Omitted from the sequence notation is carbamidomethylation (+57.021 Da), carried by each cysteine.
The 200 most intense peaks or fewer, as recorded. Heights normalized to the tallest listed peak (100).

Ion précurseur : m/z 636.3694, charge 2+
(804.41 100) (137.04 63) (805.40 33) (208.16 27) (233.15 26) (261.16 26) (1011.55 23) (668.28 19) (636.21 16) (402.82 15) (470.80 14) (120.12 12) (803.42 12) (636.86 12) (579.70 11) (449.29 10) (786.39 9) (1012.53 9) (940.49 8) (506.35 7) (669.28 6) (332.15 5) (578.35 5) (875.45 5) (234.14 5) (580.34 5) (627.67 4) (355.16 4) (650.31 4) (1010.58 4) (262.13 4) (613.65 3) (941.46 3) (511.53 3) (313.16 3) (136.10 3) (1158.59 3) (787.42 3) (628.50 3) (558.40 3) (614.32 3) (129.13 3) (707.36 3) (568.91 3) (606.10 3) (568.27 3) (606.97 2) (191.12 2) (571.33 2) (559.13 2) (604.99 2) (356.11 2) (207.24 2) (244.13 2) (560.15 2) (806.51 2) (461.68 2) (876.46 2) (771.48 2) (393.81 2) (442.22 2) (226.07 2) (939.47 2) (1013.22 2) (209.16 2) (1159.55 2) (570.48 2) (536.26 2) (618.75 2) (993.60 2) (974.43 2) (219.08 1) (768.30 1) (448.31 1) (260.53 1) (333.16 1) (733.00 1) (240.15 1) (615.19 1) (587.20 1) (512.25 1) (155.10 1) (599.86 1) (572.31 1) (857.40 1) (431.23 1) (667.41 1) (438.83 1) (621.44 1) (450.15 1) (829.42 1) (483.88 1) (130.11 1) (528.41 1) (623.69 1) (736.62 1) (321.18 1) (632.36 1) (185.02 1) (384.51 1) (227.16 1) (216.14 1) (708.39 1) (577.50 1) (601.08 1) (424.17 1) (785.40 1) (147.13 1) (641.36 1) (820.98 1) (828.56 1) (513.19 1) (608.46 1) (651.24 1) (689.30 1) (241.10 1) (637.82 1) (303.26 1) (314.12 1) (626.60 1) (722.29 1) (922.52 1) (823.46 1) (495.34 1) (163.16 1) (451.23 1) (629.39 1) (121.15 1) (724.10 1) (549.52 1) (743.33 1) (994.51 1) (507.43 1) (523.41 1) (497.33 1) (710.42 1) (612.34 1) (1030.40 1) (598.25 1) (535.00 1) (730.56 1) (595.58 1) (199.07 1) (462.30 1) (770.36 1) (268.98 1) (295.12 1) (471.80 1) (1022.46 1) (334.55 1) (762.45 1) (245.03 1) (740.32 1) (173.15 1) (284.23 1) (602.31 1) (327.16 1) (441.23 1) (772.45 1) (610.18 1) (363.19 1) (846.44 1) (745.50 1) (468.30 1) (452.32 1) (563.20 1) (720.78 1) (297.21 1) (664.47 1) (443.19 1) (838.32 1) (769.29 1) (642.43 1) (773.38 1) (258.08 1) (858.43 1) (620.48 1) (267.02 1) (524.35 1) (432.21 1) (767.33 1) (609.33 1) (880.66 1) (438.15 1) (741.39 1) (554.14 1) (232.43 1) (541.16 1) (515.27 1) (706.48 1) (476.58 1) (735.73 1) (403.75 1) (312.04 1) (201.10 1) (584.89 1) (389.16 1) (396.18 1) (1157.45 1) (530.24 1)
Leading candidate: IFAK[Label:13C(6)15N(2)]PEEQR[Label:13C(6)15N(4)]K[Label:13C(6)15N(2)] (prob. 99%)
PTMs: a heavy SILAC label on K4, a heavy SILAC label on R9 and a heavy SILAC label on K10
Theoretical neutral mass: 1270.7244 Da
Mass error: -0.1 ppm
Intensity explained: 55%
Bond coverage: 7 of 9
Protein: Nucleolar GTP-binding protein 2 (GNL2, Q13823)
Location: 632-641
Residues the ladder does not order: Q8-K10
Matched peaks:
- y3, 449.29
- y4, 578.35
- y5, 707.36
- y6, 804.41
- y6++, 402.82
- y7, 940.49
- y7++, 470.80
- y8, 1011.55
- y8++, 506.35
- y9, 1158.59
- y9++, 579.70
- b2, 261.16
- b3, 332.15
- y1-H2O, 137.04
- y6-H2O, 786.39
- a2, 233.15
- imm. F, 120.12
- y3 M+1, 450.15
- y5 M+1, 708.39
- y6 M+1, 805.40
- y7 M+1, 941.46
- y8 M+1, 1012.53
- y9 M+1, 1159.55

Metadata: Source species: Homo sapiens. Note that the instrument was Orbitrap Fusion. Low-resolution MS/MS; allow 0.5 m/z on fragment masses.